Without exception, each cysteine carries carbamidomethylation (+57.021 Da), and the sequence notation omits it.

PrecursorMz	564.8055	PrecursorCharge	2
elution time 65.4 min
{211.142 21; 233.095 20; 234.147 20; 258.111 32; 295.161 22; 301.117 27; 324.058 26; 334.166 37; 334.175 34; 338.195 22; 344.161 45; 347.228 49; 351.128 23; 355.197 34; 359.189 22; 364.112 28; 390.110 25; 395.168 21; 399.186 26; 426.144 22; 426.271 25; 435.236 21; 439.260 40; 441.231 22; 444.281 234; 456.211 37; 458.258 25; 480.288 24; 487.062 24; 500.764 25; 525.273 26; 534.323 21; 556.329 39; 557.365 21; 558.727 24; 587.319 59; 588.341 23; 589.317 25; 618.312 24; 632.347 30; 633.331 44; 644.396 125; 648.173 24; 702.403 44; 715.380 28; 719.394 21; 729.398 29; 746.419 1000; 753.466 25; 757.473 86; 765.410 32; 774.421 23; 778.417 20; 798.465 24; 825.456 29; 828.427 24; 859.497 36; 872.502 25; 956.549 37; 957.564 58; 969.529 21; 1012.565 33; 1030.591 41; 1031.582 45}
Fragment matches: 295.161 is y2 +YI; 746.419 is y6; 859.497 is y7 +I; 956.549 is y8 +P; 632.347 is y5-NH3; 729.398 is y6-NH3; 715.380 is b7-H2O
Possible peptides:
  GDPIPRPTYI 90%
PTMs: none | Formula: C52H81N13O15 | Calculated mass: 1127.5975 Da | Precursor error: -0.9 ppm | Cleavages seen: 4 of 9 | Protein: Large ribosomal subunit protein bL17m (mrpl8, O94345) | Protein positions: 198-207 | Species: Schizosaccharomyces pombe | Observed mass: 1127.596 Da | Residues the ladder does not order: G1-D2, P5-T8, Y9-I10
Probable co-eluting peptide: VGTDISIPLSK (2+, m/z 565.33): 234.147 is y2; 347.228 is y3; 444.281 is y4; 557.365 is y5; 644.396 is y6

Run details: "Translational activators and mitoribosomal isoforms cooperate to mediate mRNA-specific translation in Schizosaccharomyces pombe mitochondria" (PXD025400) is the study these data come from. This sample is of Schizosaccharomyces pombe 927 origin. Conditions of this sample: material: mitochondria; extract: anti-cMyc immunoprecipitate. The enzyme used for digestion was trypsin. The peptides were measured on timsTOF Pro.